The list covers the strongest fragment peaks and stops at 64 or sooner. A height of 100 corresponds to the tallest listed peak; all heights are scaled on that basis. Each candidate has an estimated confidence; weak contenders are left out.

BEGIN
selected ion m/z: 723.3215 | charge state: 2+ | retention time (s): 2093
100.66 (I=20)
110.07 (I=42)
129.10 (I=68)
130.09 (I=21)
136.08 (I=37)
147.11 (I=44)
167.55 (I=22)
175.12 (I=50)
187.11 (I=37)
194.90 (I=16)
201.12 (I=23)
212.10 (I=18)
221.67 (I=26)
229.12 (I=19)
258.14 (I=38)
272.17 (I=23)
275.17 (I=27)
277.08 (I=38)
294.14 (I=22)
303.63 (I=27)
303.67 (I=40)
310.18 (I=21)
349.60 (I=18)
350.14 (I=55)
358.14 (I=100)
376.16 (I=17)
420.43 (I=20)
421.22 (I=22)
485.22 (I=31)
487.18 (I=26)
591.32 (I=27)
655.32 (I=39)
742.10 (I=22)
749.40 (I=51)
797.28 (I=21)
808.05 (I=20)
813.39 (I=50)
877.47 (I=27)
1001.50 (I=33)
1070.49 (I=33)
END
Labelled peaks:
136.08,Imm-Y
175.12,y1
201.12,a2
229.12,b2
358.14,b3-H2O
376.16,b3
421.22,y3-CH4SO
485.22,y3
487.18,b4-H2O
655.32,y5
749.40,y7-CH4SO
813.39,y7
1070.49,y9
Peptide call: EVM(+15.99)EQSAGIM(+15.99)YR (prob. 99%)
Mods: oxidation on M3 and oxidation on M10; Chemical formula: C59H96N16O22S2; Monoisotopic mass: 1444.6327 Da; Mass error: -2.9 ppm; Backbone bonds with an ion: 6 of 11; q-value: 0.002; Protein: Ly6/PLAUR domain-containing protein 1 (LYPD1, Q8N2G4); Measured neutral mass: 1444.628 Da; Order not fixed by the main ion series: E1-V2, E4-Q5, S6-A7, G8-I9, M10-Y11

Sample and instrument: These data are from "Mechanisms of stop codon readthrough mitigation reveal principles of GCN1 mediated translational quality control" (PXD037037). The study's record names Caenorhabditis elegans and Homo sapiens. Protein cleavage by trypsin. Instrument used: Q Exactive HF. Fragmentation used: HCD.